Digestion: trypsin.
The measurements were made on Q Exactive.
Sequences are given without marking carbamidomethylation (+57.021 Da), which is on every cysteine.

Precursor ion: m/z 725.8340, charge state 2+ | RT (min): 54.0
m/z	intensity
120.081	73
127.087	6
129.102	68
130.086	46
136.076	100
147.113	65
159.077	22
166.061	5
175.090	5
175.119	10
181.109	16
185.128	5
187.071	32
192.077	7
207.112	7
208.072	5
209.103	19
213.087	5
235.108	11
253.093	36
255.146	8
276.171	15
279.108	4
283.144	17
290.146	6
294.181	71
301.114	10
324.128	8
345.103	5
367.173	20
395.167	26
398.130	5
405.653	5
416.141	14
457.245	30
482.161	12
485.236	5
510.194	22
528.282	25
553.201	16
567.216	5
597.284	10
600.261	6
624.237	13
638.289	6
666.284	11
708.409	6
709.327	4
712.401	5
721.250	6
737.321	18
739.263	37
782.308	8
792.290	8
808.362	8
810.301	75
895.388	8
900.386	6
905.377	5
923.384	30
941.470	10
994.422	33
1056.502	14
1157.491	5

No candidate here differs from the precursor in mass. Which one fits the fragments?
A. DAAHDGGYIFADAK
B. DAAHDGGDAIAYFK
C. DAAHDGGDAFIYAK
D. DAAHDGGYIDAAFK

DAAHDGGDAIAYFK, labeled B.

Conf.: 0.99
Annotated peaks:
y1+: 147.113
y2+: 294.181
y3+: 457.245
y4+: 528.282
y6+: 712.401
y9+: 941.470
y10+: 1056.502
y11++: 597.284
b2+: 187.071
b4+: 395.167
b5+: 510.194
b6+: 567.216
b7+: 624.237
b8+: 739.263
b9+: 810.301
b9++: 405.653
b10+: 923.384
b11+: 994.422
b12+: 1157.491
y1-H2O+: 129.102
y1-NH3+: 130.086
y2-H2O+: 276.171
b8-H2O+: 721.250
b9-H2O+: 792.290
b10-H2O+: 905.377
a2+: 159.077
a4+: 367.173
a9+: 782.308
a10+: 895.388
internal AH-CO: 181.109
internal AI: 185.128
internal AY-CO: 207.112
internal AH: 209.103
internal AY: 235.108
internal HD: 253.093
internal GGDA: 301.114
internal AHD: 324.128
internal DGGD: 345.103
imm(F): 120.081
imm(Y): 136.076